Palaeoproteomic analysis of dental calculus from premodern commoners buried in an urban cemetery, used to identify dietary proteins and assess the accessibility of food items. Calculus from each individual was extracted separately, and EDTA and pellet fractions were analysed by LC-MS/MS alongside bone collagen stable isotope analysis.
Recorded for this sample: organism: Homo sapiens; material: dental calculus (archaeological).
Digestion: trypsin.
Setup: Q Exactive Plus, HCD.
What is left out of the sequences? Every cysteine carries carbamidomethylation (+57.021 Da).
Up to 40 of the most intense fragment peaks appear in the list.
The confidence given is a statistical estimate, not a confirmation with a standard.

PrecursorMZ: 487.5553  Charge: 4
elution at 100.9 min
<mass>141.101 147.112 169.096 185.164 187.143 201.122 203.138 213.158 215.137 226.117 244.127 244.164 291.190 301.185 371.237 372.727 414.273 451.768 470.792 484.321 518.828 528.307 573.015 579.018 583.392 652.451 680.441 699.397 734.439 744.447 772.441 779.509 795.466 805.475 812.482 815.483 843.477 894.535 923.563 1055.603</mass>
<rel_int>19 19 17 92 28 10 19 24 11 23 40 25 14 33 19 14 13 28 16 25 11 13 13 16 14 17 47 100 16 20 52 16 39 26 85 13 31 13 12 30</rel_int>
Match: IVTLRIPVDKIGEVIGPK, 65% or IVTIRIPVDKIGEVIGPK, 35%
These differ only by I and L, which have the same mass.
Fragment ions, taking the likeliest candidate: 147.112 y1; 185.164 a2; 187.143 int. TL-28; 201.122 int. VT; 213.158 b2; 215.137 int. TL; 244.127 int. DK; 244.164 y2; 301.185 y3; 371.237 int. TLR; 470.792 y9^2+; 484.321 int. TLRI; 528.307 y10^2+; 579.018 y16^3+; 583.392 b5; 699.397 y7; 812.482 y8; 1055.603 y10